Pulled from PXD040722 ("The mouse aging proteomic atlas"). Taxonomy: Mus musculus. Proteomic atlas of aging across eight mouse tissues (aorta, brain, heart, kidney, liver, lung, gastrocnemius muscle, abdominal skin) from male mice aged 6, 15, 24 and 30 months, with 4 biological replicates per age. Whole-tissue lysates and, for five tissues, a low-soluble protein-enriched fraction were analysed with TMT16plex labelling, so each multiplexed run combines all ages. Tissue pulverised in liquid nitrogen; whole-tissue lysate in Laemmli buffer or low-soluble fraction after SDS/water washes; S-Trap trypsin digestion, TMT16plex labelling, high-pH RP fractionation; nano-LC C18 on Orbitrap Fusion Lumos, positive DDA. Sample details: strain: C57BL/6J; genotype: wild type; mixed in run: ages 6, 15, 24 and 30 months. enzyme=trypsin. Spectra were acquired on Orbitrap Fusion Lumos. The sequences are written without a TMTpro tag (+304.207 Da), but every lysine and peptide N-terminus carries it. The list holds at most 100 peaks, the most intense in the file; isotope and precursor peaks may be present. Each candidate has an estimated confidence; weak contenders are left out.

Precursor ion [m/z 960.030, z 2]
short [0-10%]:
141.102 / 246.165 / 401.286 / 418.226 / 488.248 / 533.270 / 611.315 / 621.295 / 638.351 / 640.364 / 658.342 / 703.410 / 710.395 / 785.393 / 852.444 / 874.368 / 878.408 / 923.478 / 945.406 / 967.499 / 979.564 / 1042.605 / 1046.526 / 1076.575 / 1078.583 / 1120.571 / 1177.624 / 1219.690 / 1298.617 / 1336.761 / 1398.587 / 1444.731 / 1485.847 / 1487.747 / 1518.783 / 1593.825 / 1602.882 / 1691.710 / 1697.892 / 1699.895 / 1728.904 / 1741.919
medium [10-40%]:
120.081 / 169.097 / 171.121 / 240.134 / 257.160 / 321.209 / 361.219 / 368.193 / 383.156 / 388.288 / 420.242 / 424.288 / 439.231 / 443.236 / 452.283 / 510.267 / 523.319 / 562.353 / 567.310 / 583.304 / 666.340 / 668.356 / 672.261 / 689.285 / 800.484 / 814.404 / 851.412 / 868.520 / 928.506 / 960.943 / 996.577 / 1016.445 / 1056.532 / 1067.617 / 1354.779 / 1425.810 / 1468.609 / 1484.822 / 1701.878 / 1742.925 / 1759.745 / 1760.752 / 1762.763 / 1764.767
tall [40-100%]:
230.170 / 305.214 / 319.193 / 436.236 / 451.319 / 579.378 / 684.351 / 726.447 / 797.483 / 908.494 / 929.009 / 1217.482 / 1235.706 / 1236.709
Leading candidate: unassigned